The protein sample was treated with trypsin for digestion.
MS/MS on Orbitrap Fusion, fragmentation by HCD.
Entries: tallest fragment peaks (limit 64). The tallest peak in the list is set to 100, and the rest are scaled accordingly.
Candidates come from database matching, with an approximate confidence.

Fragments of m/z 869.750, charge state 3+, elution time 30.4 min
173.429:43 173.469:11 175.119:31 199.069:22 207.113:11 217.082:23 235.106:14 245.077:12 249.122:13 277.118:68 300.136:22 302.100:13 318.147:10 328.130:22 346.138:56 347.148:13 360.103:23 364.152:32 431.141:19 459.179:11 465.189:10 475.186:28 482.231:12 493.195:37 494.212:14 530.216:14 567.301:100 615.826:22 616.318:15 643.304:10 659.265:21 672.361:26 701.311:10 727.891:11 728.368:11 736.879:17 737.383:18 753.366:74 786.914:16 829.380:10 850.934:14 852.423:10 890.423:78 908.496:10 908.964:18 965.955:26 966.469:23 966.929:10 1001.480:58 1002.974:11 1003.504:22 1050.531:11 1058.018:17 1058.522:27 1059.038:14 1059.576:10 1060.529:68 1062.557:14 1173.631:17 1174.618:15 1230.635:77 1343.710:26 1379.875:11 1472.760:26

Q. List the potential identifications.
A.
1. ESFEIADDEVEIGLGIHGEPGTHR [0.99]

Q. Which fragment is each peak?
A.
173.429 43 unassigned
173.469 11 unassigned
175.119 31 y1
199.069 22 b2-H2O
207.113 11 y3^2+
217.082 23 b2
235.106 14 internal-SF
245.077 12 internal-DE
249.122 13 internal-FE-CO
277.118 68 internal-FE
300.136 22 unassigned
302.100 13 internal-ADD
318.147 10 unassigned
328.130 22 unassigned
346.138 56 b3-H2O
347.148 13 unassigned
360.103 23 internal-DDE
364.152 32 b3
431.141 19 internal-ADDE
459.179 11 unassigned
465.189 10 unassigned
475.186 28 b4-H2O
482.231 12 unassigned
493.195 37 b4
494.212 14 unassigned
530.216 14 unassigned
567.301 100 y5
615.826 22 y12^2+
616.318 15 unassigned
643.304 10 unassigned
659.265 21 unassigned
672.361 26 y13^2+
701.311 10 unassigned
727.891 11 y14-H2O^2+
728.368 11 y14-NH3^2+
736.879 17 y14^2+
737.383 18 y14^2+ isotope
753.366 74 y7
786.914 16 unassigned
829.380 10 unassigned
850.934 14 y16^2+
852.423 10 unassigned
890.423 78 y8
908.496 10 unassigned
908.964 18 unassigned
965.955 26 y18^2+
966.469 23 unassigned
966.929 10 unassigned
1001.480 58 y19^2+
1002.974 11 unassigned
1003.504 22 y9
1050.531 11 unassigned
1058.018 17 y20^2+
1058.522 27 y20^2+ isotope
1059.038 14 unassigned
1059.576 10 unassigned
1060.529 68 y10
1062.557 14 unassigned
1173.631 17 y11
1174.618 15 unassigned
1230.635 77 y12
1343.710 26 y13
1379.875 11 unassigned
1472.760 26 y14